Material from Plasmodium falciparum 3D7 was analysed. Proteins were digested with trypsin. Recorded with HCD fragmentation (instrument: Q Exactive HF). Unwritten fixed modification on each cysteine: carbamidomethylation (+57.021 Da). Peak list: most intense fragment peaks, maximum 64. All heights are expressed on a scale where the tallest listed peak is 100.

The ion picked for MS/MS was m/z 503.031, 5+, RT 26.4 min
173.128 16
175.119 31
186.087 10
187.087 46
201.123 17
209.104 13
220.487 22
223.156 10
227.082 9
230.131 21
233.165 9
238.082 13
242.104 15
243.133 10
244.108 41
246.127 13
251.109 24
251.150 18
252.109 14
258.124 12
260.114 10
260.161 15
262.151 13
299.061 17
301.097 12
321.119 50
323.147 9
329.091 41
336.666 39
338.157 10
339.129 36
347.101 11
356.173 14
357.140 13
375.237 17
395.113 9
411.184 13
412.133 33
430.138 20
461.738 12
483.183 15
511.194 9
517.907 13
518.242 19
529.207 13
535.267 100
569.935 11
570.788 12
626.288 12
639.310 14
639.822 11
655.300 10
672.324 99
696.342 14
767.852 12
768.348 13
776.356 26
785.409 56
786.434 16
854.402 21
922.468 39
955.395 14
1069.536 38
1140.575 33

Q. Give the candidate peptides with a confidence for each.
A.
  EGCTVAWGVCNHAFHLHCISR (confidence 99%)

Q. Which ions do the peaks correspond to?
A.
m/z 173.13: int(TV-CO)
m/z 175.12: y1
m/z 201.12: int(TV)
m/z 209.10: int(HA)
m/z 223.16: int(HL-CO)
m/z 230.13: int(AW-CO)
m/z 244.11: int(WG)
m/z 251.15: int(HL)
m/z 252.11: int(NH)
m/z 258.12: int(AW)
m/z 262.15: y2
m/z 323.15: int(NHA)
m/z 329.09: b3-H2O
m/z 336.67: y5++
m/z 347.10: b3
m/z 356.17: int(HAF)
m/z 375.24: y3
m/z 411.18: int(LHC)
m/z 430.14: b4-H2O
m/z 461.74: y7++
m/z 517.91: y12+++
m/z 518.24: y4-NH3
m/z 529.21: b5-H2O
m/z 535.27: y4
m/z 569.94: y14+++
m/z 570.79: y9++
m/z 655.30: y5-NH3
m/z 672.32: y5
m/z 696.34: y11++
m/z 776.36: y12++
m/z 785.41: y6
m/z 854.40: y14++
m/z 922.47: y7
m/z 1069.54: y8
m/z 1140.58: y9

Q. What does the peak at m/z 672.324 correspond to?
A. It is y5 at m/z 672.324: the last 5 residues (HCISR), charge 1+.

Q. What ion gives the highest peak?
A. Peak m/z 535.267 -> y4: the last 4 residues (CISR), charge 1+.

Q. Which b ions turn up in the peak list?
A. b3.

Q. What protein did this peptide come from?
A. E3 ubiquitin-protein ligase RBX1, putative (PF3D7_0319100, O77367), residues 65 to 85.